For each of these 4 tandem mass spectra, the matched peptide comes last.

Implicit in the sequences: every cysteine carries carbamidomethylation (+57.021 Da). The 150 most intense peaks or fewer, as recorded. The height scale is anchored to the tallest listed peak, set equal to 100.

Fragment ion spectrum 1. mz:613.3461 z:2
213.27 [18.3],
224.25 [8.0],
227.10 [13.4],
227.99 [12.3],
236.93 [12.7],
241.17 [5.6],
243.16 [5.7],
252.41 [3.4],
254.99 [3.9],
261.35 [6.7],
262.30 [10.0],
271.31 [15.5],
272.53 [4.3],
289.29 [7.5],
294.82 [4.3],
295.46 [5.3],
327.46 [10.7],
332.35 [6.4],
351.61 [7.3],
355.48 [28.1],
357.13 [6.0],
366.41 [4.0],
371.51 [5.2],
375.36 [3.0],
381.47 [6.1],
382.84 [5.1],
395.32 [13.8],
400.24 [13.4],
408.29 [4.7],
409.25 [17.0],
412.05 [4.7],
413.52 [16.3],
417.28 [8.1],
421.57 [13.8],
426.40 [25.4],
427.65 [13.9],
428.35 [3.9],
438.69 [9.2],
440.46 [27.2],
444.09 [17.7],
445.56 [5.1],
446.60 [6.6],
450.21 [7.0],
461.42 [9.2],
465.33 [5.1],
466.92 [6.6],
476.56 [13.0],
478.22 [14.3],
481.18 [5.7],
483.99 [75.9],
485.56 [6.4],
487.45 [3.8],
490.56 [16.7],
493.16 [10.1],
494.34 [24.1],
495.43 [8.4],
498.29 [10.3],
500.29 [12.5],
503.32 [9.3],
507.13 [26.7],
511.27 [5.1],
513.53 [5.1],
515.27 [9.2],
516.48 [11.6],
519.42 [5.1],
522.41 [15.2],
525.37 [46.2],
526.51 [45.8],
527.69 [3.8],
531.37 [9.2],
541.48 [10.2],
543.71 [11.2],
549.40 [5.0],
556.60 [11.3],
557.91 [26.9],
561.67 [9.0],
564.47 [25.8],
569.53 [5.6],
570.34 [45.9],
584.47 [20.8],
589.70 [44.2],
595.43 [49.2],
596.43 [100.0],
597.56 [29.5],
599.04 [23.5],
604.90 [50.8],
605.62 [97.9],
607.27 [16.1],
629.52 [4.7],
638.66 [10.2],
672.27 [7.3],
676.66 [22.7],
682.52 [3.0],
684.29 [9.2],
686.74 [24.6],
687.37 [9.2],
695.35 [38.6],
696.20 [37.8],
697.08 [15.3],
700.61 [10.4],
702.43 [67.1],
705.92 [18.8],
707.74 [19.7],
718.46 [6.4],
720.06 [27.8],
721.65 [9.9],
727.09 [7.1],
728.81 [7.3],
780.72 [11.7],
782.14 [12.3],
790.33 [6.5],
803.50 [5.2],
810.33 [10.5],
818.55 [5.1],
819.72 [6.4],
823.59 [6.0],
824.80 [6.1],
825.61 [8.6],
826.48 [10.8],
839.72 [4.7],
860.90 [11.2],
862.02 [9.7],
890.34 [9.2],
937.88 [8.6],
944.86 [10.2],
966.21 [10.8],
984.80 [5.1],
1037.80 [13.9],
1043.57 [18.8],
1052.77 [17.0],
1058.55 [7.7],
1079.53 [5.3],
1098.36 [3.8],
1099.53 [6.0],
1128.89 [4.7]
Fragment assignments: y2 +NR 289.29; y3 +H 426.40; y4 +V 525.37; y6 +GI 695.35; y7 +Q 823.59; b2 +LF 261.35; b3 +A 332.35; b5 +AQ 531.37; y3-H2O 408.29; y3-NH3 409.25; b2-H2O 243.16; b6-H2O 570.34; a4 375.36
Proposed peptide: LFAAQGIVHNR, probability 90%
Matched intensity: 11%; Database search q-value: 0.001; Observed mass: 1224.678 Da; Order taken from the database: L1-F2, G6-I7, N10-R11

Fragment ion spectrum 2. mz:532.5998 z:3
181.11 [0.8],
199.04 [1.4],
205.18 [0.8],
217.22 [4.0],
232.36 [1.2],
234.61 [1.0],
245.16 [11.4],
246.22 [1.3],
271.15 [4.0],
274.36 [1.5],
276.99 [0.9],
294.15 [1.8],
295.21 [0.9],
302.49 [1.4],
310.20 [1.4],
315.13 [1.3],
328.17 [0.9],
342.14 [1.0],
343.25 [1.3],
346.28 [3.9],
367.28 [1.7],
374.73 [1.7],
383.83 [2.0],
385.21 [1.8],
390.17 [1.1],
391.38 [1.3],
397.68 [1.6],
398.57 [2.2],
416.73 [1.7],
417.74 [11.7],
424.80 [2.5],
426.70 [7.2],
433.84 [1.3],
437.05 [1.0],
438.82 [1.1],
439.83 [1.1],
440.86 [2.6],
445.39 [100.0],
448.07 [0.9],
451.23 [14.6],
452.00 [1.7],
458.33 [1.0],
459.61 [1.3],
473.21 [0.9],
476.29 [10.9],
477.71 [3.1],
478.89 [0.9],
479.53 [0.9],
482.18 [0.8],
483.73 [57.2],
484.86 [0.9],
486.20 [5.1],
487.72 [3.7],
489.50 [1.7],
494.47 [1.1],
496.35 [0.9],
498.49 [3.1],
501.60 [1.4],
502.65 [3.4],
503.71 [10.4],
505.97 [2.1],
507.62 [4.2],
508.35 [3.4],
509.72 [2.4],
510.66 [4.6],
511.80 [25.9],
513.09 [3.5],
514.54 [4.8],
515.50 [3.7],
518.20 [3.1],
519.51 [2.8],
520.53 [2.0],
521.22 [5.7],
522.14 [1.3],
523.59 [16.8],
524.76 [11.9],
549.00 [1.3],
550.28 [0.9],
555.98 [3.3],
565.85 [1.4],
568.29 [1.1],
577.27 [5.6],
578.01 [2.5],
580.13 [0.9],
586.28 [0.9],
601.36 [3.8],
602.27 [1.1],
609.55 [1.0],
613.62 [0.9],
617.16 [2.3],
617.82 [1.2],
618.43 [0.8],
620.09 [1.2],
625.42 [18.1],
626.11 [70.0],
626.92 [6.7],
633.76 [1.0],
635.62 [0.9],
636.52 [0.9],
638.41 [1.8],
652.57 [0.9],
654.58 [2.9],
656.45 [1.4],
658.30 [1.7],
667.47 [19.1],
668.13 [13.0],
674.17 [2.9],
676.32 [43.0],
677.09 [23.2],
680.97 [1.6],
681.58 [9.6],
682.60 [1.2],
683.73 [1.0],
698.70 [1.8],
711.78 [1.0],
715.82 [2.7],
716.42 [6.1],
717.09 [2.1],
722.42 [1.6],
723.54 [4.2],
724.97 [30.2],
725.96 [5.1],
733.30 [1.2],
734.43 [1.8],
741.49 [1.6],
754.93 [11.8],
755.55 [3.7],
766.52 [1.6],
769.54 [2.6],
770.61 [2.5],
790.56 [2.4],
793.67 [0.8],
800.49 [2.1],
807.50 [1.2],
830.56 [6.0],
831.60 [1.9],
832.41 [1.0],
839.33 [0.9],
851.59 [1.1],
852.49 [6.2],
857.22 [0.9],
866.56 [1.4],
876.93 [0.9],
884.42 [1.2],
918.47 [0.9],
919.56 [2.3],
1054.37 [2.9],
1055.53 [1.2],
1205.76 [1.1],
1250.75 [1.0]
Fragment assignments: y3 +NGR 346.28; y13²⁺ 676.32; y13³⁺ 451.23; b2 +ML 245.16; b12²⁺ 626.11; y13-H2O²⁺ 667.47; y13-H2O³⁺ 445.39; a2 217.22
Proposed peptide: MLVPMHNSPTAANGR, probability 85%
Matched intensity: 34%; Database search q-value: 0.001; Observed mass: 1594.778 Da; Order taken from the database: M1-L2, V3-A12, N13-R15

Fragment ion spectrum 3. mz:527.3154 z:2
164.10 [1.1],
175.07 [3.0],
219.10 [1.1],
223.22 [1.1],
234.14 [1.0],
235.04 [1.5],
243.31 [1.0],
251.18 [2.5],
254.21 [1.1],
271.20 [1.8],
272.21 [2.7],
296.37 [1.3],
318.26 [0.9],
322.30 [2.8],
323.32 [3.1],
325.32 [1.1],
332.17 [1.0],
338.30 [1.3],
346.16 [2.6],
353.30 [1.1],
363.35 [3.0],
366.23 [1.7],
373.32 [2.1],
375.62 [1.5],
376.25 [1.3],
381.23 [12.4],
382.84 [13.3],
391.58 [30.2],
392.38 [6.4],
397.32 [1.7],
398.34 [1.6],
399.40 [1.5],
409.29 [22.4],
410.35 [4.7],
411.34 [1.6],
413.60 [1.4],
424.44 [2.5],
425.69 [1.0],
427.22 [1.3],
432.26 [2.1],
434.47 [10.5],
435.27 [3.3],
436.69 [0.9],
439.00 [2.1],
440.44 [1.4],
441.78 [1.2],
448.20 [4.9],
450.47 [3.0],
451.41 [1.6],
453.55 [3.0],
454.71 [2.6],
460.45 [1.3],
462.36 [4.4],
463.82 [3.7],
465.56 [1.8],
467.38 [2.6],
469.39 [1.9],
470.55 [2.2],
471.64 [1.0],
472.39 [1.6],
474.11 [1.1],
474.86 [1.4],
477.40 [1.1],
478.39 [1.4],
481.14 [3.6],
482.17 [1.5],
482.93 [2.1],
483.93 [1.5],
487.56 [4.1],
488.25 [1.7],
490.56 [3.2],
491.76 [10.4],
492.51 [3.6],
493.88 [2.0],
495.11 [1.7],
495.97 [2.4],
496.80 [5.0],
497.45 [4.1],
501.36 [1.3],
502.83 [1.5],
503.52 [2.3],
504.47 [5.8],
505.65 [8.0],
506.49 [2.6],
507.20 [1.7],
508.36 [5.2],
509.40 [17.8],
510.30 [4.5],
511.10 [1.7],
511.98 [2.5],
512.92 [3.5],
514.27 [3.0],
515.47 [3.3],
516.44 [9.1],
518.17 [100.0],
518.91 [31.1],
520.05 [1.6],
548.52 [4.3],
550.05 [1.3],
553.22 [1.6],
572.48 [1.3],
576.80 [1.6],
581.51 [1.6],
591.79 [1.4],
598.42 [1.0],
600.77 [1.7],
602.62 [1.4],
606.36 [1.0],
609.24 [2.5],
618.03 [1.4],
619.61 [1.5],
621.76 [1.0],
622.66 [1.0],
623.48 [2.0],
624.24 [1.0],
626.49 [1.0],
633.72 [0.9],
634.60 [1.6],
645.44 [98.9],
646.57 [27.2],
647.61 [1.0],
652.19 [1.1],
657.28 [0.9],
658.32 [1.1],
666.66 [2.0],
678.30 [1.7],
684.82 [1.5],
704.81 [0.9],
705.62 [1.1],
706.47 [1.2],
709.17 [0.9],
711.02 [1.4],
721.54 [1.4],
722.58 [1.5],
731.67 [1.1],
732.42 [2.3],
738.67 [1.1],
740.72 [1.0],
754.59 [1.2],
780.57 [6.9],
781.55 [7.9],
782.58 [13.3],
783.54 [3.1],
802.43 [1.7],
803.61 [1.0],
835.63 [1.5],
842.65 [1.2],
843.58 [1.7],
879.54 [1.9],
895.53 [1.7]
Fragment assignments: y1 +R 175.07; y2 +F 322.30; y4 +LL 548.52; y5 +P 645.44; y6 +H 782.58; y6²⁺ 391.58; y8²⁺ +SL 491.76; b3 +ASL 272.21; b4 +H 409.29; b7 +PLL 732.42; a4 381.23; p-H2O²⁺ 518.17; b4 13C 410.35; y5 13C 646.57; y6 13C 783.54
Proposed peptide: ASLHPLLFR, probability 99%
Matched intensity: 49%; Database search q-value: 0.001; Observed mass: 1052.616 Da; Order taken from the database: S2-L3

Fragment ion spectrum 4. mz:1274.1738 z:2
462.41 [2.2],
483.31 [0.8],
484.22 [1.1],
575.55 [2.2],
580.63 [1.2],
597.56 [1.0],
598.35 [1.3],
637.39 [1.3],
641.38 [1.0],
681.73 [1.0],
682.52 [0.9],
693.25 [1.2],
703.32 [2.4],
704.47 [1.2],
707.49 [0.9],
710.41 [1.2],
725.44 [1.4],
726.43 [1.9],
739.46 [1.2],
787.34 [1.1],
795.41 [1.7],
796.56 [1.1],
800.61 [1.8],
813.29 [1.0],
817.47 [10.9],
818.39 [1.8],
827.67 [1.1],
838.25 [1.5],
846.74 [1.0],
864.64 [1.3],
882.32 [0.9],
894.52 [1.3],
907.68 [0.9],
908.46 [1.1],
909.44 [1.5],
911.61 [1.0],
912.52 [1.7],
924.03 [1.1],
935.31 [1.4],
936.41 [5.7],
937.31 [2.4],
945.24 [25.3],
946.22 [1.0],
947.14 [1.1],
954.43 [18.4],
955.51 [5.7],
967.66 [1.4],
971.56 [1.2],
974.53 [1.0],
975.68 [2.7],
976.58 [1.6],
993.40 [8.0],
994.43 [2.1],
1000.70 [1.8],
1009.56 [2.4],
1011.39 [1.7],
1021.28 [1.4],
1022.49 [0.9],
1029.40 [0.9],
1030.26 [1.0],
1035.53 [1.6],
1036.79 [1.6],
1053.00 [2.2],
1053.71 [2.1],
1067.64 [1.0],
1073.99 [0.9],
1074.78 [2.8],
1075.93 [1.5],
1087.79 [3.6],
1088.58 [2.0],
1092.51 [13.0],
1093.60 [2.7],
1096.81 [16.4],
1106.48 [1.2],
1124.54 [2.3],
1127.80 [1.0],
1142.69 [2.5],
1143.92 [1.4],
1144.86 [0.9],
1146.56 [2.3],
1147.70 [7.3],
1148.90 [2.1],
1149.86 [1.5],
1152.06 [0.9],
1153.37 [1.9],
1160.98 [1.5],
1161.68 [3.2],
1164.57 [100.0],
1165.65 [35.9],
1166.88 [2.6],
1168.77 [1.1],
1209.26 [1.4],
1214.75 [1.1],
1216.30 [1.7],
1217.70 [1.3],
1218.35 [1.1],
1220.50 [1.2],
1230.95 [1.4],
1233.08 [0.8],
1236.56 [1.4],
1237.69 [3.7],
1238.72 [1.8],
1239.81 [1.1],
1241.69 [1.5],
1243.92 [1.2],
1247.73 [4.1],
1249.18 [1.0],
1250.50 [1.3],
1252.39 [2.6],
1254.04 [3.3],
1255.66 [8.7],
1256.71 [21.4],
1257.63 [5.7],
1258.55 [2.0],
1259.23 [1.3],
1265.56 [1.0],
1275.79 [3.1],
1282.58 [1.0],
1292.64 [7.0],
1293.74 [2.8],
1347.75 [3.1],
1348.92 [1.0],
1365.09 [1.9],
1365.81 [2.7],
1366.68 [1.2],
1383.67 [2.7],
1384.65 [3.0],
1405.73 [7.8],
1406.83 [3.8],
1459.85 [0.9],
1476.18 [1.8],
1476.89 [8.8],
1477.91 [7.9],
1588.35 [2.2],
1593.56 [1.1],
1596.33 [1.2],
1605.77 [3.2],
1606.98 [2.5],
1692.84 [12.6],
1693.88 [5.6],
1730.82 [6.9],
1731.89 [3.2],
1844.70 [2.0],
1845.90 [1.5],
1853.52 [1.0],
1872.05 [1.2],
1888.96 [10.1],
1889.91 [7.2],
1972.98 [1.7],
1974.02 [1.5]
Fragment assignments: y6 703.32; y7 +N 817.47; y8 +H 954.43; y10 +PI 1164.57; y11 +Q 1292.64; y12 +L 1405.73; y13 +A 1476.89; y14 +E 1605.77; y15 +S 1692.84; y17 +PV 1888.96; y17²⁺ 945.24; y18²⁺ +E 1009.56; y19²⁺ +S 1053.00; y20²⁺ +S 1096.81; b12 1255.66; b13 +Q 1383.67; b16 +PIH 1730.82; y8-H2O 936.41; y10-H2O 1146.56; b11-H2O 1124.54; b12-H2O 1237.69; y6 13C 704.47; y7 13C 818.39; y8-H2O 13C 937.31; y8 13C 955.51; y10 13C 1165.65; b12-H2O 13C 1238.72; y11 13C 1293.74; y12 13C 1406.83; y13 13C 1477.91; y15 13C 1693.88; b16 13C 1731.89; y17 13C 1889.91
Proposed peptide: LLESSEPVSEALQPIHNQLSTVR, probability 99%
Matched intensity: 60%; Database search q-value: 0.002; Observed mass: 2546.333 Da; Order taken from the database: L1-E3, P7-V8, P14-I15, Q18-R23

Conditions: Sample: Saccharomyces cerevisiae. The protease here was trypsin. Recorded on LTQ Orbitrap. Low-resolution MS/MS; allow 0.5 m/z on fragment masses.